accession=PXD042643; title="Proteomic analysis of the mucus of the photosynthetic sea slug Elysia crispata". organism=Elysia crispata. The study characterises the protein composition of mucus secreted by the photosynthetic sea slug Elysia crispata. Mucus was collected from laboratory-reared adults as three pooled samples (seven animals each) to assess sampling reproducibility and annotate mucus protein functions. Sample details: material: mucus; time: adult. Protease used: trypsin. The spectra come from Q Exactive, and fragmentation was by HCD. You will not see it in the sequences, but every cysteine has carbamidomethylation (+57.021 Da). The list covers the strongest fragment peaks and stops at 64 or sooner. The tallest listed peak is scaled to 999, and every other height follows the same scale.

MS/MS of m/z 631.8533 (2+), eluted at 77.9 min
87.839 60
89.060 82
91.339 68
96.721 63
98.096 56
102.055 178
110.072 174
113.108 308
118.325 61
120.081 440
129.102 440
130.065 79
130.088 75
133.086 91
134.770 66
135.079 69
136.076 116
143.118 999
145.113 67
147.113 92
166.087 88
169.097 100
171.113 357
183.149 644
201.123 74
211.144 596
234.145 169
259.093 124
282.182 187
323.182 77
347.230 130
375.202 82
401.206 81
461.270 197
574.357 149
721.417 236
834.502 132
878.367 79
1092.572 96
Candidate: GIEELFLNLSK
Chance of being right: 0.99
Modified residues: none
Chemical formula: C58H95N13O18
Theoretical neutral mass: 1261.6918 Da
Explained intensity: 54%
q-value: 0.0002
Taxon: Elysia crispata
Neutral mass: 1261.692 Da
Residues the ladder does not order: G1-I2
Peak identities:
147.113,y1+
234.145,y2+
347.230,y3+
461.270,y4+
574.357,y5+
721.417,y6+
834.502,y7+
171.113,b2+
129.102,y1-H2O+
130.088,y1-NH3+
143.118,a2+
201.123,internal LS
259.093,internal EE
375.202,internal FLN
102.055,immonium E
120.081,immonium F